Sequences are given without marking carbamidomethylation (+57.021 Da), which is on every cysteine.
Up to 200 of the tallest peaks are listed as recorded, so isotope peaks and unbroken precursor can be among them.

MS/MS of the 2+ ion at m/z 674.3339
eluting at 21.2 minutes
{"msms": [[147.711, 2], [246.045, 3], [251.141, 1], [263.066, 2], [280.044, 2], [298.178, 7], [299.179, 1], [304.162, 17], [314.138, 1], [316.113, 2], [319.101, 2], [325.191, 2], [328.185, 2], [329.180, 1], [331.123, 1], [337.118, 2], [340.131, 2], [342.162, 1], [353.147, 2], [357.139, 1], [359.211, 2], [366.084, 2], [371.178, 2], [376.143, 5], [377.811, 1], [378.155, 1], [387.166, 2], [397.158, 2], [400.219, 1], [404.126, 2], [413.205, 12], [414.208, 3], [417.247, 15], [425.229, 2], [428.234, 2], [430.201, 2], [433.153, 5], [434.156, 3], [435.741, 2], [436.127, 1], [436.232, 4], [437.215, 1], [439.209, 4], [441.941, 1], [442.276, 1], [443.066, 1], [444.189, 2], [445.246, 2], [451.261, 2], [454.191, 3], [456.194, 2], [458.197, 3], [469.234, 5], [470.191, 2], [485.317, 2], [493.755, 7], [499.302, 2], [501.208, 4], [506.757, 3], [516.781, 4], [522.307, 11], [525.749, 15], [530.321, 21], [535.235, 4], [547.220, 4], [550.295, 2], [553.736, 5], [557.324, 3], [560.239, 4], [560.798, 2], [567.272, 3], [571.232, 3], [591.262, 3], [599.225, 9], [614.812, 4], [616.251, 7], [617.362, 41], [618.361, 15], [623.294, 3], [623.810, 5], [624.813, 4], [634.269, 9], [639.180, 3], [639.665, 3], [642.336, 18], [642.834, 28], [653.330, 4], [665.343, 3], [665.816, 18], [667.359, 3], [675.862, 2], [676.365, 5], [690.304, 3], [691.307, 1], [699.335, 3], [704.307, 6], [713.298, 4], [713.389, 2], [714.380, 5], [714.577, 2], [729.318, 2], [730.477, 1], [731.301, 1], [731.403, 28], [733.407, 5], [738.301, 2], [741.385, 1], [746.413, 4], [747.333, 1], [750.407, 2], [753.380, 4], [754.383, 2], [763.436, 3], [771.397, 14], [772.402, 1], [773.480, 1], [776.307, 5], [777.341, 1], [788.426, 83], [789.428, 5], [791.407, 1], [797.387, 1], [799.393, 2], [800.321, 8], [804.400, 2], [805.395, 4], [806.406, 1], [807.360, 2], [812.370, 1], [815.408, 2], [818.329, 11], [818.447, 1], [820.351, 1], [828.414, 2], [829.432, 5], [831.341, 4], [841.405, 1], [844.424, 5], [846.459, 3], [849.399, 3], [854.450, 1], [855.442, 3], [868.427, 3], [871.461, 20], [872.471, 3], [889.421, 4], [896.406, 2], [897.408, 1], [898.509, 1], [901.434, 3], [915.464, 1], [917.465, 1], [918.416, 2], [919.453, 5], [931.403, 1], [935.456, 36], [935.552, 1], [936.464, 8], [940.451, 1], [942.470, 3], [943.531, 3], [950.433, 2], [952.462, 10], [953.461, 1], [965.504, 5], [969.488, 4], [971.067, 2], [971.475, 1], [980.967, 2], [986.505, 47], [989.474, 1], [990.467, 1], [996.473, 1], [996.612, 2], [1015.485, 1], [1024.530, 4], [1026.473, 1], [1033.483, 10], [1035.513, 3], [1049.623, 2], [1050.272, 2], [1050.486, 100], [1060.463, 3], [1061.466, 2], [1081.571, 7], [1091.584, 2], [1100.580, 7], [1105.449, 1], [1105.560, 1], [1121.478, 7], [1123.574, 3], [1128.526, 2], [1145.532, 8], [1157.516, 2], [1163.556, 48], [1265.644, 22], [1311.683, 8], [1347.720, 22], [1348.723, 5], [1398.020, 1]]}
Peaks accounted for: y9 1050.486 | y7 788.426 | y10 1163.556 | y5 617.362 | y8 935.456 | y6 731.403 | p-CH4SO++ isotope 642.834 | y4 530.321 | y8-CH4SO 871.461 | p-NH3++ 665.816 | p-CH4SO++ 642.336 | y2 304.162 | y9++ 525.749 | y5 isotope 618.361 | y3 417.247 | y7-NH3 771.397 | b4 413.205 | b8 818.329 | b8-H2O 800.321 | y8 isotope 936.464 | b3 298.178 | y7 isotope 789.428 | y6-NH3 714.380 | b7-H2O 713.298 | b5 560.239 | y8-CH4SO isotope 872.471 | b4 isotope 414.208 | internal VID 328.185 | y6-H2O 713.389 | y3-NH3 400.219 | y7-NH3 isotope 772.402 | b9 931.403 | y8-H2O 917.465 | b7 731.301 | b3 isotope 299.179
Best candidate: (fo)-GVIDM(ox)GNSLIER (0.90)
Modified residues: formylation on the N-terminus and oxidation on M5 | Elemental formula: C55H94N16O21S | Theoretical neutral mass: 1346.6500 Da | Error: +2.4 ppm | Backbone bonds with an ion: 9 of 11 | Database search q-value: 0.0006 | Protein: Spectrin alpha chain, non-erythrocytic 1 (Sptan1, P16546) | Residues: 1608-1619

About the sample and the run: The sample analysed here came from Mus musculus. The sample: extract: BONCAT-labelled protein enrichment (DBCO beads). The proteins underwent trypsin digestion. Instrument of acquisition: timsTOF Pro.